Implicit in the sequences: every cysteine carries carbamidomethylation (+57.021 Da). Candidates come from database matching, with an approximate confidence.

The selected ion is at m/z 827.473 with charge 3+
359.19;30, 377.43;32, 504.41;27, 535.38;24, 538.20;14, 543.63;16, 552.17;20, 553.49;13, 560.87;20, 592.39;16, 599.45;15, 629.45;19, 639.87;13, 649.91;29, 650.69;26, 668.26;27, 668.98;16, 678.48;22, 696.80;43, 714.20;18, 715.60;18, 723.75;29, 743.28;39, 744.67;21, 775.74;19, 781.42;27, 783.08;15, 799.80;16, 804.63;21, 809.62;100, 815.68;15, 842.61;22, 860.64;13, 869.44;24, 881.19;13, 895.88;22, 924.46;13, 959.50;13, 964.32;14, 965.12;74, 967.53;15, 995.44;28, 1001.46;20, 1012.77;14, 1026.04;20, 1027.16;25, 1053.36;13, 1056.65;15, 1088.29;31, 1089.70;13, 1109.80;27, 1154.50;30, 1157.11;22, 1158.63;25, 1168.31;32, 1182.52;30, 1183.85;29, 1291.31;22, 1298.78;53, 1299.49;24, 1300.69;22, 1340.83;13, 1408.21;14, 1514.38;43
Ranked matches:
1. KLPAVVAINEFPLDTEAELALVK | 65%
2. something unlisted | 35%
Neutral mass: 2479.397 Da
Marked peaks: y3 359.19 | y12++ 649.91 | b13++ 696.80 | y13++ 723.75 | y7 743.28 | b16++ 869.44 | b17-H2O++ 895.88 | b19++ 1026.04 | y10 1088.29 | b22-H2O++ 1158.63 | b11 1182.52 | y12 1298.78

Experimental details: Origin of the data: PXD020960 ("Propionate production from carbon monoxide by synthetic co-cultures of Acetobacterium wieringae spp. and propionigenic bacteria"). Species listed for the study: Acetobacterium wieringae and Anaerotignum neopropionicum DSM 3847. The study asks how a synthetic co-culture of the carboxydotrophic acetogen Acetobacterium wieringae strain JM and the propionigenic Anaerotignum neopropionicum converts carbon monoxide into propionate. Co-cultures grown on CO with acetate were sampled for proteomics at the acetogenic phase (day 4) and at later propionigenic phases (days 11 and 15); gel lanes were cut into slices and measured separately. The digesting enzyme was trypsin. Acquisition: CID on LTQ Orbitrap. MS2 resolution: low (0.5 m/z tolerance).